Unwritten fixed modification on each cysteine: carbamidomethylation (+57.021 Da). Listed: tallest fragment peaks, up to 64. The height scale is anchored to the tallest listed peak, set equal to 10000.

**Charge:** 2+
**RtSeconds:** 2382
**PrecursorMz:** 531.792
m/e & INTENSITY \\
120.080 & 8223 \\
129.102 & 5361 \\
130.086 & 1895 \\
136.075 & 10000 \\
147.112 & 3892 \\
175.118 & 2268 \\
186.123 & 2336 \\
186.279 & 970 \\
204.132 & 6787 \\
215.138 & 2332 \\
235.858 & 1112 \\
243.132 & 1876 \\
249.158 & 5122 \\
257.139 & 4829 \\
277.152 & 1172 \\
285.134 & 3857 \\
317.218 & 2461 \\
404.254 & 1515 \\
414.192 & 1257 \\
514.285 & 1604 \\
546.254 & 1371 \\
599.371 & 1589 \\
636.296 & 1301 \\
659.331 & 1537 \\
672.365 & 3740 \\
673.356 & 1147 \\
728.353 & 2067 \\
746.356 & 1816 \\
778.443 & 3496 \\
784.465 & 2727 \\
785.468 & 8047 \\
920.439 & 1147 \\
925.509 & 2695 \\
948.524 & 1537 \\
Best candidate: HFFNISIGK, 99%
Mods: none; Elemental formula: C51H75N13O12; Cleavages seen: 7 of 8; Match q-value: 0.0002; Protein's organism: Caenorhabditis elegans; Observed mass: 1061.569 Da; Order taken from the database: F3-N4
Peak assignments: 120.080 immonium F; 129.102 y1-H2O; 130.086 y1-NH3; 147.112 y1; 186.123 y2-H2O; 204.132 y2; 257.139 a2; 285.134 b2; 317.218 y3; 404.254 y4; 414.192 b3-H2O; 546.254 b4; 659.331 b5; 728.353 b6-H2O; 746.356 b6; 778.443 y7; 925.509 y8

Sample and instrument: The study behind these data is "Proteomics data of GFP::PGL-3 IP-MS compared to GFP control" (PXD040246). Taxon: Caenorhabditis elegans. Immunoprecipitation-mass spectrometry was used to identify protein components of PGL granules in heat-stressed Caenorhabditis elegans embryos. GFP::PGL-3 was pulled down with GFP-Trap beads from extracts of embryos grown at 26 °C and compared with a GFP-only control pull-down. Sample details: material: embryos; treatment: heat stress (26 °C); extract: GFP-Trap immunoprecipitation. The peptides result from digestion with trypsin. Run on Orbitrap Exploris 480, fragmented with HCD.